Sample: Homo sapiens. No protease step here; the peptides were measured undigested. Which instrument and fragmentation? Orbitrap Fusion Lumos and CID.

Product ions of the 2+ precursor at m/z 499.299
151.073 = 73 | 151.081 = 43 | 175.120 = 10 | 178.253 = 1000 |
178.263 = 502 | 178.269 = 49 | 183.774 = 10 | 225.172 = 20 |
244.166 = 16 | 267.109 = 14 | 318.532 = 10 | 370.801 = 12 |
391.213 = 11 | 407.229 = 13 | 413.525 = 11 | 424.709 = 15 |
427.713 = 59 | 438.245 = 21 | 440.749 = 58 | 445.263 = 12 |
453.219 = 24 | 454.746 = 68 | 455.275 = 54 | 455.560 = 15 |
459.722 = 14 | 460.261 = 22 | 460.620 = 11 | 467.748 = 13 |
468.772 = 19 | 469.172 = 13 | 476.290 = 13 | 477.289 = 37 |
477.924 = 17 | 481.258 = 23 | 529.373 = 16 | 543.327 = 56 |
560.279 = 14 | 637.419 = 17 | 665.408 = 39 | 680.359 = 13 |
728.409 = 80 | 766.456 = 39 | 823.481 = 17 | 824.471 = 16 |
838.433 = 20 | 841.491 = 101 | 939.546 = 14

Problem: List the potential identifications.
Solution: RLGQPLTGR (confidence 0.99)

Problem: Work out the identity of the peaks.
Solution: 841.491 -> y8+ | 728.409 -> y7+ | 543.327 -> y5+ | 455.275 -> b4+ | 665.408 -> b6+ | 766.456 -> b7+ | 438.245 -> b4-NH3+ | 823.481 -> b8+ | 637.419 -> a6+ | 824.471 -> y8-NH3+ | 175.120 -> y1+

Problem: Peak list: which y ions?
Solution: y1, y5, y7 and y8.

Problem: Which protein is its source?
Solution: Small ribosomal subunit protein mS39 (PTCD3, Q96EY7), residues 15 to 23.